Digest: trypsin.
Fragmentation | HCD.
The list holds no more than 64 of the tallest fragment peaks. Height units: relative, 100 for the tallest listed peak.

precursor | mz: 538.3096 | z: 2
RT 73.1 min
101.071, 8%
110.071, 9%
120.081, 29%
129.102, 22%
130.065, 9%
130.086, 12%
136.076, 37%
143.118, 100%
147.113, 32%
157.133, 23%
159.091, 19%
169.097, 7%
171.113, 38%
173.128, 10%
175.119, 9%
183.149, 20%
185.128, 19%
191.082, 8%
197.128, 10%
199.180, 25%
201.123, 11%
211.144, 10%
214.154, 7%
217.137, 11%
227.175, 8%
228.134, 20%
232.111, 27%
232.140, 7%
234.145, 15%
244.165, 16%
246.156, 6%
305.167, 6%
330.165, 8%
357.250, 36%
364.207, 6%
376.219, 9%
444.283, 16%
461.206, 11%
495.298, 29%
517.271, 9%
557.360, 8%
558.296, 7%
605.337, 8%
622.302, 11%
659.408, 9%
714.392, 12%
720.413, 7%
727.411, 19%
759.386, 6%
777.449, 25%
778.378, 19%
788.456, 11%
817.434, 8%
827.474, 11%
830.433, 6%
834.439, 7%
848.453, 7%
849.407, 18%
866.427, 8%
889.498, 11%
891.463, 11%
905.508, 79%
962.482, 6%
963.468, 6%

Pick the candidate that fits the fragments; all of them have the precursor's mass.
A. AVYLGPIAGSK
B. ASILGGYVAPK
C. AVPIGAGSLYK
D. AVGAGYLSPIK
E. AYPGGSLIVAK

Candidate D. Counting the matched b and y ions gives 4 for A, 2 for B, 3 for C, 8 for D and 1 for E.

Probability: 99%
Matched peaks: y1 = 147.11 | y3 = 357.25 | y4 = 444.28 | y5 = 557.36 | y7 = 777.45 | y9 = 905.51 | b2 = 171.11 | b3 = 228.13 | y1-H2O = 129.10 | y1-NH3 = 130.09 | a2 = 143.12 | imm. Y = 136.08